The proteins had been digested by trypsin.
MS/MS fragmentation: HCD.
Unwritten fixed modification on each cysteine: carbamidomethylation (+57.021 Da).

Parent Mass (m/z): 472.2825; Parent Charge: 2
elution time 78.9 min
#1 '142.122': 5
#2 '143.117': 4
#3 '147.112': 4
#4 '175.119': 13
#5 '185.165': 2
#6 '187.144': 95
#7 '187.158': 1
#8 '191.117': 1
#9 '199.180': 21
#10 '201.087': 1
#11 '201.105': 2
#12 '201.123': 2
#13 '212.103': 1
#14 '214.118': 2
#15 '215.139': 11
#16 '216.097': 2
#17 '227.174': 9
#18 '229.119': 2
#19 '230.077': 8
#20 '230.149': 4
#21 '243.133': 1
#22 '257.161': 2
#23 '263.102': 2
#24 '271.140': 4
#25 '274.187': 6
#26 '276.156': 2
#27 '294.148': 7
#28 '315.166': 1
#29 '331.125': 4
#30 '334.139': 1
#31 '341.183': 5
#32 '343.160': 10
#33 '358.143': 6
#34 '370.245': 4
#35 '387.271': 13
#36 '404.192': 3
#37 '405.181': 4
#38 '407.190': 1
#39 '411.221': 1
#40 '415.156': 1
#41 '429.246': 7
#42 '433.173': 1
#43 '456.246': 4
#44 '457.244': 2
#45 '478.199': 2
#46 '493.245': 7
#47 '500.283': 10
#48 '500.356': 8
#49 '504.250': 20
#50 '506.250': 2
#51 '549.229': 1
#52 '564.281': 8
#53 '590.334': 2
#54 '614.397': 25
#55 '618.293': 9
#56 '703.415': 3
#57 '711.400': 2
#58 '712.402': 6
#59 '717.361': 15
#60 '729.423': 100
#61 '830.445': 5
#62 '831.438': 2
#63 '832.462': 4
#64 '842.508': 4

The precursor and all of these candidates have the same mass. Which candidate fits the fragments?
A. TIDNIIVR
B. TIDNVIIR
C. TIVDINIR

A. A count of matched b and y ions gives 8 for A, 6 for B and 4 for C.

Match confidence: confident
Peaks accounted for: 729.423 y6; 187.144 a2; 614.397 y5; 175.119 y1; 387.271 y3; 215.139 b2; 343.160 IDN internal; 230.077 DN internal; 500.356 y4; 274.187 y2; 712.402 y6-NH3; 456.246 IDNI internal; 370.245 y3-NH3; 842.508 y7; 201.123 ID-CO internal; 229.119 ID internal; 257.161 y2-NH3
Likely co-fragmented peptide: LLVNPMEK (2+, m/z 472.27): 147.112 y1; 227.174 b2; 276.156 y2; 504.250 y4; 618.293 y5; 717.361 y6; 830.445 y7